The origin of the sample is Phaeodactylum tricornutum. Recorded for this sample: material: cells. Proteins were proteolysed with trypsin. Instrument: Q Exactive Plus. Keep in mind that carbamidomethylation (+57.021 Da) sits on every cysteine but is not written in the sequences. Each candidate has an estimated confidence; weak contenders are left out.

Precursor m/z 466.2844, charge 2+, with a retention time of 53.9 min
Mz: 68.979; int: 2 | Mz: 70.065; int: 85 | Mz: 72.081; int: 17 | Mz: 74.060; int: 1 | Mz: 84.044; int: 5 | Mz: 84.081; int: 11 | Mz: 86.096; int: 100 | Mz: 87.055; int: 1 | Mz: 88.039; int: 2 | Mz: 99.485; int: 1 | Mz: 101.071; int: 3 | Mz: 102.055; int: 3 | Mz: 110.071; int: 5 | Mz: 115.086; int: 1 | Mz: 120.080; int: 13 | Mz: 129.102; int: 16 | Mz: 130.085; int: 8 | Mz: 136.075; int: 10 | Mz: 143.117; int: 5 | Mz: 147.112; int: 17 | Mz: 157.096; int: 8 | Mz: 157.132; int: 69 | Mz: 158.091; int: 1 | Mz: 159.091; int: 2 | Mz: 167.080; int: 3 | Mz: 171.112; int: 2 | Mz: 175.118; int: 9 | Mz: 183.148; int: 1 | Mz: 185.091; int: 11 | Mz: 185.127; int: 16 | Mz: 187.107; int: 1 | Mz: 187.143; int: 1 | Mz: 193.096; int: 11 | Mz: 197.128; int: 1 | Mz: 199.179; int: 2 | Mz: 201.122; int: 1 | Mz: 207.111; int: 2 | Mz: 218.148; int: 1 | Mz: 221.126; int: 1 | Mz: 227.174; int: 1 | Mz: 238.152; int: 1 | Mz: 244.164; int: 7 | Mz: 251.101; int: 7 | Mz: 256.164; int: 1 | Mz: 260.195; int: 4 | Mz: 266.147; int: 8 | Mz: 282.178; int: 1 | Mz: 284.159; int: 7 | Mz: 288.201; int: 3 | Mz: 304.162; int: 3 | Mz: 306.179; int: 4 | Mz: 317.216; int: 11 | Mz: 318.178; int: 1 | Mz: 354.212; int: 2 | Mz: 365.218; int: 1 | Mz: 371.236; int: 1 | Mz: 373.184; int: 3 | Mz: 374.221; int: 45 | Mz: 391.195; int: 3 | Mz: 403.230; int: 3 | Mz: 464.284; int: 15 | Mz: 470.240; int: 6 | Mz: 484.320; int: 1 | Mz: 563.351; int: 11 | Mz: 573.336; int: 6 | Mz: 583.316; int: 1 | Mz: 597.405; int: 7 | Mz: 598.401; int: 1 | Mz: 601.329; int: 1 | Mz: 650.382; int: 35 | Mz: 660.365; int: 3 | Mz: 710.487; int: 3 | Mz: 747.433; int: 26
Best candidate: ALPSVFGLK
Posterior probability: 0.99
Modified residues: none
Molecular formula: C45H74N10O11
Theoretical neutral mass: 930.5539 Da
Precursor mass error: +0.4 ppm
Intensity explained: 81%
Precursor neutral mass: 930.554 Da
Order not fixed by the main ion series: A1-L2
Fragment assignments:
y1 147.112
y2 260.195
y3 317.216
y4 464.284
y5 563.351
y6 650.382
y7 747.433
y7++ 374.221
b2 185.127
b3 282.178
y1-H2O 129.102
y1-NH3 130.085
y7-H2O++ 365.218
a2 157.132
internal-GL-CO 143.117
internal-PS-CO 157.096
internal-PS-H2O 167.080
internal-GL 171.112
internal-PS 185.091
internal-SV 187.107
internal-PSV-H2O 266.147
internal-PSV 284.159
internal-VFG 304.162
internal-FGL 318.178
internal-SVFG 391.195
internal-PSVFGL 601.329
immonium P 70.065
immonium V 72.081
immonium K-NH3 84.081
immonium L/I 86.096
immonium F 120.080